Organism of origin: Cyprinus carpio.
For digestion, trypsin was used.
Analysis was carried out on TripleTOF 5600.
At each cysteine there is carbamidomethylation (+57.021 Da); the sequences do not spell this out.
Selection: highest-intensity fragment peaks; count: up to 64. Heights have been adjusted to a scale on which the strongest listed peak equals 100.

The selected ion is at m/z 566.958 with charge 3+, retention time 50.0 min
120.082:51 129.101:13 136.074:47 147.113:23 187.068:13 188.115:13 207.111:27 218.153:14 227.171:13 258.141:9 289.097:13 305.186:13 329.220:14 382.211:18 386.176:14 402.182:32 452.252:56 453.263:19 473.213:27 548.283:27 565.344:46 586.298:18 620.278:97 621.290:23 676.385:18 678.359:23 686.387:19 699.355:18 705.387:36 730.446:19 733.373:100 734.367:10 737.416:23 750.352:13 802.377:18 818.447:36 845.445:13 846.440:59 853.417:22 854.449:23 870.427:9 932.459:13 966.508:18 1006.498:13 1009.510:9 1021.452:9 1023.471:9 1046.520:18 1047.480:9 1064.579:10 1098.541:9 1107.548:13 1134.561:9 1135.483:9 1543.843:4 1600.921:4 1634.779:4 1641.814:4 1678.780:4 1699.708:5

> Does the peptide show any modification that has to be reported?
None to report.

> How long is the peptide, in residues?
Residue count: 14.

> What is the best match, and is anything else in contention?
FSNRDIICQIAYAK (99%)

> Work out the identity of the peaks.
m/z 120.082: immonium F
m/z 136.074: immonium Y
m/z 147.113: y1
m/z 207.111: a2
m/z 218.153: y2
m/z 289.097: internal CQ
m/z 386.176: internal NRD
m/z 402.182: internal ICQ
m/z 452.252: y4
m/z 473.213: internal SNRD
m/z 565.344: y5
m/z 620.278: b5
m/z 733.373: b6
m/z 846.440: b7
m/z 853.417: y7
m/z 966.508: y8

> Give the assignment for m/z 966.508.
That's y8 at m/z 966.508, in other words the last 8 residues (ICQIAYAK), charge 1+.